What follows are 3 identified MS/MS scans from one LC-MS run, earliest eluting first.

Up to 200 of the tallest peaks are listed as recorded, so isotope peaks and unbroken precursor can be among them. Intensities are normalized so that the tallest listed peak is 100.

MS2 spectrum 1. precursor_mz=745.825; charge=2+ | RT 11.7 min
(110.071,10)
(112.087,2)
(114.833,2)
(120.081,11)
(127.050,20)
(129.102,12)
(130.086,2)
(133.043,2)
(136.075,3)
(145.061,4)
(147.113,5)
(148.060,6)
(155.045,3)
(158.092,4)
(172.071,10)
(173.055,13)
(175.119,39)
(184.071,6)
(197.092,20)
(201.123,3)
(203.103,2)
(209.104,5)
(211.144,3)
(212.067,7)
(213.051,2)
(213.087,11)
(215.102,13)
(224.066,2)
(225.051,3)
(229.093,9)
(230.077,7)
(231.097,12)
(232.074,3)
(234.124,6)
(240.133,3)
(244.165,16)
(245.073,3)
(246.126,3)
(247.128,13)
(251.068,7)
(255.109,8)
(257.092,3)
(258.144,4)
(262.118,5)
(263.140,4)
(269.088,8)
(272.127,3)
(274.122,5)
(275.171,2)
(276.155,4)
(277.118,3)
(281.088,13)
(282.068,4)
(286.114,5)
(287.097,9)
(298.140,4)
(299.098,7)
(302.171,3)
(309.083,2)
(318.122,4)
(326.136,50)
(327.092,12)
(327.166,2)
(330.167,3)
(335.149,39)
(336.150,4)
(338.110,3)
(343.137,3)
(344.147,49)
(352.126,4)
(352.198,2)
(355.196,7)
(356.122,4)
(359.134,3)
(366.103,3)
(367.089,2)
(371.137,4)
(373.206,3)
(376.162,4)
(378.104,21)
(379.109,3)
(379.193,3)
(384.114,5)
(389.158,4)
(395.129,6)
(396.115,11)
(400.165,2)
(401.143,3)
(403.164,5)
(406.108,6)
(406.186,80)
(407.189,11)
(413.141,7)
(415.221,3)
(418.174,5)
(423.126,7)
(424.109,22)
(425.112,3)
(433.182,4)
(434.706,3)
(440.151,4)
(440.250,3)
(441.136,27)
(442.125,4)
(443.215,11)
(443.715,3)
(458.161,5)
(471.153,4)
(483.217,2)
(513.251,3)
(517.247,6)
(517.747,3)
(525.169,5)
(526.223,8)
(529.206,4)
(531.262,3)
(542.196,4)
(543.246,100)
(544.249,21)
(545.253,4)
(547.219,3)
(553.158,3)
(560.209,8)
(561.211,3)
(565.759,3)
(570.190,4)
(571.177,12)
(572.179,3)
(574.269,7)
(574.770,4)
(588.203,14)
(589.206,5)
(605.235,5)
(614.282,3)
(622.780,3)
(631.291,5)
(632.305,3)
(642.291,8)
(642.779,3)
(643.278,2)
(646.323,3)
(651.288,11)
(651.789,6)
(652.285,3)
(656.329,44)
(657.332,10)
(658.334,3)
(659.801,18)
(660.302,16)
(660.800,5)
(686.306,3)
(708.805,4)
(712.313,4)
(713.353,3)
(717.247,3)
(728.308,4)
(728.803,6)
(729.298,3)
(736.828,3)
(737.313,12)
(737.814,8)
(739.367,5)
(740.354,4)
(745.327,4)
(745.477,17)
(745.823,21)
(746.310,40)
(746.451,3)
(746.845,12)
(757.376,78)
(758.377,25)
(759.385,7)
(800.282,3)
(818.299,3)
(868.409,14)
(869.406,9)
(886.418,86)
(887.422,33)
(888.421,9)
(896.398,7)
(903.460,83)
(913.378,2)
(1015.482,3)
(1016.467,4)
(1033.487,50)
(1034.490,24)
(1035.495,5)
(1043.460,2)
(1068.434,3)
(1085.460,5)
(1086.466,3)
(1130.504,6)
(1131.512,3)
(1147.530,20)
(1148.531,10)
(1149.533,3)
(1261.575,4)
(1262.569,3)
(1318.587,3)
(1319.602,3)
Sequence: GN[Deamidated]GNNFETLHAC[Carbamidomethyl]R 98%
Share of listed intensity explained: 60%; Cleavages seen: 11 of 12
Fragment matches:
mz,ion
175.119,y1
335.149,y2
406.186,y3
543.246,y4
656.329,y5
757.376,y6
379.193,y6²⁺
886.418,y7
1033.487,y8
517.247,y8²⁺
1147.530,y9
574.269,y9²⁺
1261.575,y10
631.291,y10²⁺
1318.587,y11
659.801,y11²⁺
173.055,b2
230.077,b3
458.161,b5
605.235,b6
1085.460,b10
158.092,y1-NH3
318.122,y2-NH3
389.158,y3-NH3
526.223,y4-NH3
739.367,y6-H2O
740.354,y6-NH3
868.409,y7-H2O
434.706,y7-H2O²⁺
1015.482,y8-H2O
1016.467,y8-NH3
1130.504,y9-NH3
565.759,y9-NH3²⁺
622.780,y10-NH3²⁺
651.288,y11-NH3²⁺
708.805,y12-NH3²⁺
155.045,b2-H2O
212.067,b3-H2O
213.051,b3-NH3
327.092,b4-NH3
440.151,b5-H2O
441.136,b5-NH3
588.203,b6-NH3
717.247,b7-NH3
818.299,b8-NH3
1068.434,b10-NH3
145.061,a2
737.313,precursor-NH3²⁺
745.823,precursor²⁺
172.071,int GN
203.103,int ET-CO
209.104,int HA
213.087,int ET-H2O
229.093,int NN
231.097,int ET
232.074,int AC[Carbamidomethyl]
234.124,int NF-CO
262.118,int NF
277.118,int FE
286.114,int GNN
287.097,int N[Deamidated]GN
352.198,int TLH
376.162,int NNF
401.143,int N[Deamidated]GNN
433.182,int GNNF
110.071,imm(H)
112.087,imm(R-NH3)
120.081,imm(F)
133.043,imm(C(cam))
336.150,y2 isotope
407.189,y3 isotope
517.747,y8²⁺ isotope
544.249,y4 isotope
545.253,y4 2nd isotope
574.770,y9²⁺ isotope
589.206,b6-NH3 isotope
651.789,y11-NH3²⁺ isotope
657.332,y5 isotope
658.334,y5 2nd isotope
660.302,y11²⁺ isotope
660.800,y11²⁺ 2nd isotope
737.814,precursor-NH3²⁺ isotope
758.377,y6 isotope
759.385,y6 2nd isotope
869.406,y7-H2O isotope
887.422,y7 isotope
888.421,y7 2nd isotope
1034.490,y8 isotope
1035.495,y8 2nd isotope
1086.466,b10 isotope
1131.512,y9-NH3 isotope
1148.531,y9 isotope
1149.533,y9 2nd isotope
1262.569,y10 isotope
1319.602,y11 isotope

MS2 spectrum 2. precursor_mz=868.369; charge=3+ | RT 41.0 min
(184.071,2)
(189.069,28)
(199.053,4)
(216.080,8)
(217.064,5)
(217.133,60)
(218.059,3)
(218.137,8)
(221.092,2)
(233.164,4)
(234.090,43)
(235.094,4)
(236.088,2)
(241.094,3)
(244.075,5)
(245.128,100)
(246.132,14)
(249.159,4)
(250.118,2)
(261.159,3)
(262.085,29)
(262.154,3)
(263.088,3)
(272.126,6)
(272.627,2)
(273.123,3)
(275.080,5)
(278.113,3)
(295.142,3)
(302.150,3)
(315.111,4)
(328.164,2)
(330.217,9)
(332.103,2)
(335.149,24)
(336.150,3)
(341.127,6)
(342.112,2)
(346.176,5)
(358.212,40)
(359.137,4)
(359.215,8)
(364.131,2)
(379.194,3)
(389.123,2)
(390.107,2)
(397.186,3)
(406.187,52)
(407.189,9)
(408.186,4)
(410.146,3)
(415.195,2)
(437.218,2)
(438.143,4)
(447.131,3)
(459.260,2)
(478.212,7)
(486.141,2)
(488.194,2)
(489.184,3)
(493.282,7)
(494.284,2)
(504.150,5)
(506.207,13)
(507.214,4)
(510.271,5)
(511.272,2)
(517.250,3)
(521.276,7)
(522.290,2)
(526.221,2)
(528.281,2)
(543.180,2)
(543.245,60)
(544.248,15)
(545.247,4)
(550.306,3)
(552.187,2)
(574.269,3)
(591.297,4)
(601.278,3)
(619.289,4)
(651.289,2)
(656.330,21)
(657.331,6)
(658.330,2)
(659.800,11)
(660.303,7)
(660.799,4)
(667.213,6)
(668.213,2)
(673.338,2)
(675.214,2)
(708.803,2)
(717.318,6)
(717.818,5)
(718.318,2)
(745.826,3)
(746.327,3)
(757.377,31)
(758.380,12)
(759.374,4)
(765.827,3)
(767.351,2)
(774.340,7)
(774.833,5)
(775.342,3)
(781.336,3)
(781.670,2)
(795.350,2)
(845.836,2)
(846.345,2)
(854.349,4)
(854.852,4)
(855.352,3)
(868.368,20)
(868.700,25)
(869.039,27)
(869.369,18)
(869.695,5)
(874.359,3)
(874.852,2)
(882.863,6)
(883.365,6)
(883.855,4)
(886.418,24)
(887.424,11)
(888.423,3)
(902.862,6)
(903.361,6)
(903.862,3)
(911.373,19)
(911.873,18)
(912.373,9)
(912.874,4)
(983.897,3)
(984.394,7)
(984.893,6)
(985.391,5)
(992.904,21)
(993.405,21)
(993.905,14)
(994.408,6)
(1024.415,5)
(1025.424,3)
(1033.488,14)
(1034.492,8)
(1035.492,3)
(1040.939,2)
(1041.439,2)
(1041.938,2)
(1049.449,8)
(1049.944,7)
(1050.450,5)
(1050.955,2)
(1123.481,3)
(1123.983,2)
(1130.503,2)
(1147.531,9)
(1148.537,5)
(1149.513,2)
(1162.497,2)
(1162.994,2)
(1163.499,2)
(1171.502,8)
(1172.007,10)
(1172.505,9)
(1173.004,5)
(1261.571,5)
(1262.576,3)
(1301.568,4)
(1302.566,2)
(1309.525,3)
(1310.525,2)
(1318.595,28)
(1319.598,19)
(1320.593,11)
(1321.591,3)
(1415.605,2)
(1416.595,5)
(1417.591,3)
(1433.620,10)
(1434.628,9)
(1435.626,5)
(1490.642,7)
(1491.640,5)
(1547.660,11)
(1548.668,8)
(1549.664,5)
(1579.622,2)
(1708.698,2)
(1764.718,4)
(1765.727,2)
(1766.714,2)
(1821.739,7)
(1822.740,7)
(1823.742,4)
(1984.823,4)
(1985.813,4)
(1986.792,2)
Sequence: C[Carbamidomethyl]TPFIYGGC[Carbamidomethyl]GGN[Deamidated]GNNFETLHAC[Carbamidomethyl]R 99%
Share of listed intensity explained: 85%; Cleavages seen: 20 of 22
Fragment matches:
mz,ion
335.149,y2
406.187,y3
543.245,y4
272.126,y4²⁺
656.330,y5
757.377,y6
379.194,y6²⁺
886.418,y7
1033.488,y8
517.250,y8²⁺
1147.531,y9
574.269,y9²⁺
1261.571,y10
1318.595,y11
659.800,y11²⁺
1433.620,y12
717.318,y12²⁺
1490.642,y13
745.826,y13²⁺
1547.660,y14
774.340,y14²⁺
854.349,y15²⁺
1764.718,y16
882.863,y16²⁺
1821.739,y17
911.373,y17²⁺
992.904,y18²⁺
1049.449,y19²⁺
1171.502,y21²⁺
781.336,y21³⁺
262.085,b2
359.137,b3
506.207,b4
619.289,b5
526.221,y4-NH3
1130.503,y9-NH3
1301.568,y11-NH3
651.289,y11-NH3²⁺
1415.605,y12-H2O
1416.595,y12-NH3
708.803,y12-NH3²⁺
765.827,y14-NH3²⁺
845.836,y15-NH3²⁺
902.862,y17-NH3²⁺
983.897,y18-H2O²⁺
984.394,y18-NH3²⁺
1040.939,y19-NH3²⁺
1162.497,y21-H2O²⁺
244.075,b2-H2O
341.127,b3-H2O
488.194,b4-H2O
601.278,b5-H2O
234.090,a2
478.212,a4
591.297,a5
868.368,precursor³⁺
217.133,int PF-CO
218.059,int GC[Carbamidomethyl]
221.092,int YG
233.164,int FI-CO
245.128,int PF
261.159,int FI
275.080,int GGC[Carbamidomethyl]
278.113,int YGG
328.164,int TPF-H2O
332.103,int GGC[Carbamidomethyl]G
346.176,int TPF
358.212,int PFI
390.107,int C[Carbamidomethyl]GGN[Deamidated]
438.143,int YGGC[Carbamidomethyl]
459.260,int TPFI
521.276,int PFIY
218.137,int PF-CO isotope
235.094,a2 isotope
246.132,int PF isotope
263.088,b2 isotope
272.627,y4²⁺ isotope
336.150,y2 isotope
359.215,int PFI isotope
407.189,y3 isotope
507.214,b4 isotope
544.248,y4 isotope
545.247,y4 2nd isotope
657.331,y5 isotope
658.330,y5 2nd isotope
660.303,y11²⁺ isotope
660.799,y11²⁺ 2nd isotope
717.818,y12²⁺ isotope
718.318,y12²⁺ 2nd isotope
746.327,y13²⁺ isotope
758.380,y6 isotope
781.670,y21³⁺ isotope
854.852,y15²⁺ isotope
855.352,y15²⁺ 2nd isotope
868.700,precursor³⁺ isotope
869.039,precursor³⁺ 2nd isotope
869.369,precursor³⁺ 3rd isotope
883.365,y16²⁺ isotope
887.424,y7 isotope
888.423,y7 2nd isotope
903.361,y17-NH3²⁺ isotope
903.862,y17-NH3²⁺ 2nd isotope
911.873,y17²⁺ isotope
912.373,y17²⁺ 2nd isotope
912.874,y17²⁺ 3rd isotope
984.893,y18-NH3²⁺ isotope
985.391,y18-NH3²⁺ 2nd isotope
993.405,y18²⁺ isotope
993.905,y18²⁺ 2nd isotope
994.408,y18²⁺ 3rd isotope
1034.492,y8 isotope
1035.492,y8 2nd isotope
1041.439,y19-NH3²⁺ isotope
1041.938,y19-NH3²⁺ 2nd isotope
1049.944,y19²⁺ isotope
1050.450,y19²⁺ 2nd isotope
1050.955,y19²⁺ 3rd isotope
1148.537,y9 isotope
1162.994,y21-H2O²⁺ isotope
1163.499,y21-H2O²⁺ 2nd isotope
1172.007,y21²⁺ isotope
1172.505,y21²⁺ 2nd isotope
1173.004,y21²⁺ 3rd isotope
1262.576,y10 isotope
1302.566,y11-NH3 isotope
1319.598,y11 isotope
1320.593,y11 2nd isotope
1321.591,y11 3rd isotope
1417.591,y12-NH3 isotope
1434.628,y12 isotope
1435.626,y12 2nd isotope
1491.640,y13 isotope
1548.668,y14 isotope
1549.664,y14 2nd isotope
1765.727,y16 isotope
1822.740,y17 isotope
1823.742,y17 2nd isotope

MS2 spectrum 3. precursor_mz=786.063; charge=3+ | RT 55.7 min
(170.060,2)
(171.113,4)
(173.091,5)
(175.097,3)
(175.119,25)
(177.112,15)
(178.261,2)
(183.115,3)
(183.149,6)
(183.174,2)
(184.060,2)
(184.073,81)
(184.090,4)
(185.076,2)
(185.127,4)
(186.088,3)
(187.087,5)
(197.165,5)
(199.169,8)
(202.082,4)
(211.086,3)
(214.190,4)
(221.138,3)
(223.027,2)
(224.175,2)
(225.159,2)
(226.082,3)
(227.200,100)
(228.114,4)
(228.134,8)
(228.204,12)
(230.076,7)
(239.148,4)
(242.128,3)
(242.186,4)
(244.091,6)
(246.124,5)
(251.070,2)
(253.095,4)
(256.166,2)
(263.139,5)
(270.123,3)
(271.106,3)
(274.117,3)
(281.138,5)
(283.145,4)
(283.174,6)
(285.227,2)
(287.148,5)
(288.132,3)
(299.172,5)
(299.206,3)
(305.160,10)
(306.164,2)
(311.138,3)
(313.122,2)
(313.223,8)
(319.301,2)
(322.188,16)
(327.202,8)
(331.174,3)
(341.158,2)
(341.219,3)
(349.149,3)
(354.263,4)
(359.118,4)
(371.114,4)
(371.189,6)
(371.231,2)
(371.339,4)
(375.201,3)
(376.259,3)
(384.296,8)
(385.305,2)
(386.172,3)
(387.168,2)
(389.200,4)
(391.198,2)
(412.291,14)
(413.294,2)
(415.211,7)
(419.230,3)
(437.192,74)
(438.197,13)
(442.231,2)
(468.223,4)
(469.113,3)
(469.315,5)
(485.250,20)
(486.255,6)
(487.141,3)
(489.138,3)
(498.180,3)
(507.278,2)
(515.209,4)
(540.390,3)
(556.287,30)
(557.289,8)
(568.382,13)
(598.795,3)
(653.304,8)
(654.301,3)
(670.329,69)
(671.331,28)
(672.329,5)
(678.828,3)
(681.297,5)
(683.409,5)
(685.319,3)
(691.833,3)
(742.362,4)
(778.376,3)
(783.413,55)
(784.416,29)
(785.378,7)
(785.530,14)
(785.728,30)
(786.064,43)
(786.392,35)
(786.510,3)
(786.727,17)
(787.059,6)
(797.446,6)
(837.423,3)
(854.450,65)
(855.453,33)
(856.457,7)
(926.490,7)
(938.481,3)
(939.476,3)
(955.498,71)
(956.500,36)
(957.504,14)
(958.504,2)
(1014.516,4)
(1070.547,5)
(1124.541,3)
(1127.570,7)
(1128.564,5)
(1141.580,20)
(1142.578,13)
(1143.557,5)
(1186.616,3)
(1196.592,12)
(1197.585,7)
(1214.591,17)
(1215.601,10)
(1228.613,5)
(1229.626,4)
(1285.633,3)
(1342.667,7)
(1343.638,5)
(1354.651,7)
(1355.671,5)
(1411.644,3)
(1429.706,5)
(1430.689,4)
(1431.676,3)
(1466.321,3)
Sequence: KIAVGVDNESGGSWTALNAYFR with an M+1 precursor 99%
Share of listed intensity explained: 69%; Cleavages seen: 19 of 21
Fragment matches:
mz,ion
175.119,y1
322.188,y2
485.250,y3
556.287,y4
670.329,y5
783.413,y6
854.450,y7
955.498,y8
1141.580,y9
1228.613,y10
1285.633,y11
242.186,b2
313.223,b3
412.291,b4
469.315,b5
568.382,b6
683.409,b7
797.446,b8
926.490,b9
1070.547,b11
1127.570,b12
1214.591,b13
305.160,y2-NH3
468.223,y3-NH3
653.304,y5-NH3
837.423,y7-NH3
938.481,y8-NH3
224.175,b2-H2O
225.159,b2-NH3
1196.592,b13-H2O
598.795,b13-H2O²⁺
691.833,b14-H2O²⁺
742.362,b15-H2O²⁺
778.376,b16-NH3²⁺
214.190,a2
285.227,a3
384.296,a4
540.390,a6
785.728,precursor³⁺
171.113,int AV
173.091,int TA
184.073,int SGG-H2O
185.127,int IA
186.088,int NA
202.082,int SGG
226.082,int NE-H2O
228.134,int LN
230.076,int DN
244.091,int NE
246.124,int SW-CO
256.166,int VGV
270.123,int WT-H2O
274.117,int SW
283.145,int YF-CO
288.132,int WT
299.172,int ALN
311.138,int YF
327.202,int AVGV
341.219,int IAVG
349.149,int NAY
359.118,int DNE
371.189,int VGVD
185.076,int SGG-H2O isotope
306.164,y2-NH3 isotope
413.294,b4 isotope
486.255,y3 isotope
557.289,y4 isotope
671.331,y5 isotope
672.329,y5 2nd isotope
784.416,y6 isotope
786.064,precursor³⁺ isotope
786.392,precursor³⁺ 2nd isotope
786.727,precursor³⁺ 3rd isotope
855.453,y7 isotope
856.457,y7 2nd isotope
939.476,y8-NH3 isotope
956.500,y8 isotope
957.504,y8 2nd isotope
958.504,y8 3rd isotope
1128.564,b12 isotope
1142.578,y9 isotope
1215.601,b13 isotope
1229.626,y10 isotope

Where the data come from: Sample conditions: organism: Heteractis magnifica; material: tentacle tissue. Proteins were proteolysed with trypsin. Which instrument and fragmentation? Q Exactive and HCD.